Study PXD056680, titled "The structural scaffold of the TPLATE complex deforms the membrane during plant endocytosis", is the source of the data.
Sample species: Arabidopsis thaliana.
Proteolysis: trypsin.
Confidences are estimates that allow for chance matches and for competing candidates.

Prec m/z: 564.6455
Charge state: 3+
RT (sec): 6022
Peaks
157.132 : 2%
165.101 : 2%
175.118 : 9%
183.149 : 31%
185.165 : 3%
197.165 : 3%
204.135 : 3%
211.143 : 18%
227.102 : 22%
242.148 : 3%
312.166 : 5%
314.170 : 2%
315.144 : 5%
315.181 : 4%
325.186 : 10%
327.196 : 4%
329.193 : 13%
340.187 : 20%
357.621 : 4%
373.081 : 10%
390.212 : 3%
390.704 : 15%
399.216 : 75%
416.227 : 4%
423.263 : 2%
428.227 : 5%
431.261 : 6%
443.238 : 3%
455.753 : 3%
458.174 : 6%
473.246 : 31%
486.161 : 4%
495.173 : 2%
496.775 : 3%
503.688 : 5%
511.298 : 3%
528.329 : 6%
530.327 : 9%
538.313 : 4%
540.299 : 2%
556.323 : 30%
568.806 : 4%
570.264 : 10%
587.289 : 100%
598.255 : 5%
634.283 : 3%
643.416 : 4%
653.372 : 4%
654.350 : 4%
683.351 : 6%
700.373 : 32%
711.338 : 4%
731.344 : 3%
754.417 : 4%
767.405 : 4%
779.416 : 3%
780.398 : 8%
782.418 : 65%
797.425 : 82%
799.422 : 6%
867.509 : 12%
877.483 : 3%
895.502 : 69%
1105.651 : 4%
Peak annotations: 165.101 y3²⁺, 175.118 y1, 183.149 internal IP-CO, 211.143 internal IP, 227.102 internal PE, 242.148 internal QI, 312.166 y3-NH3, 315.144 internal WQ, 315.181 b2, 325.186 internal PLN, 329.193 y3, 340.187 internal IPE, 390.212 y8-H2O²⁺, 390.704 y8-NH3²⁺, 399.216 y8²⁺, 416.227 y4, 428.227 internal WQI, 443.238 b3, 473.246 y5, 528.329 a4, 538.313 b4-H2O, 556.323 b4, 568.806 y11²⁺, 570.264 y6-NH3, 587.289 y6, 653.372 b5, 683.351 y7-NH3, 700.373 y7, 779.416 y8-H2O, 780.398 y8-NH3, 782.418 b6, 797.425 y8, 867.509 a7, 895.502 b7
Ranking:
  KWQIPEIPLNGSPGR (0.99)
Cleavages seen: 12 of 14
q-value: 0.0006
Measured neutral mass: 1690.915 Da